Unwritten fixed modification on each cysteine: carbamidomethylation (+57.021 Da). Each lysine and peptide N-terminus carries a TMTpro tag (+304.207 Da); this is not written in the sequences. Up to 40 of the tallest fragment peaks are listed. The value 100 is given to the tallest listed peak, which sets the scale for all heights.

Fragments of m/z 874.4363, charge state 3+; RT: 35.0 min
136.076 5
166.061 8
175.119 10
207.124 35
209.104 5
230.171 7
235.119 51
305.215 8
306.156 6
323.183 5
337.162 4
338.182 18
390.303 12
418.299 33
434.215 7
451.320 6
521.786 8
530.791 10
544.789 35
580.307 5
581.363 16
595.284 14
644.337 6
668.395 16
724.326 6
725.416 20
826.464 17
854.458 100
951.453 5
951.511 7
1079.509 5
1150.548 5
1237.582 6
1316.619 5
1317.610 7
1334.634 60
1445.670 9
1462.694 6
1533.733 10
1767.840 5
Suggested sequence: LYSGEPHAQPSAQNIEQEYR (99%)
Calculated mass: 2620.2842 Da | Bonds covered: 17 of 19 | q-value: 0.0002 | Protein match: NAC alpha domain containing (Nacad, A0ABK0L8A8) | Residues: 464-483 | Measured neutral mass: 2620.287 Da
Peaks accounted for: imm Y at 136.076, y1 at 175.119, int(PH-CO) at 207.124, int(HA) at 209.104, int(PH) at 235.119, intact tag at 305.215, int(PHA) at 306.156, int(HAQ) at 337.162, y2 at 338.182, a1 at 390.303, b1 at 418.299, int(PHAQ) at 434.215, b7++ at 544.789, b8++ at 580.307, b2 at 581.363, y4 at 595.284, b9++ at 644.337, b3 at 668.395, y5 at 724.326, b4 at 725.416, a5 at 826.464, b5 at 854.458, y7 at 951.453, b6 at 951.511, y8 at 1079.509, y9 at 1150.548, y10 at 1237.582, y11-H2O at 1316.619, y11-NH3 at 1317.610, y11 at 1334.634, y12-NH3 at 1445.670, y12 at 1462.694, y13 at 1533.733, y15 at 1767.840

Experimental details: The sample comes from Rattus norvegicus. The sample: material: whole brain. The protease here was trypsin. Which instrument and fragmentation? Orbitrap Fusion and HCD.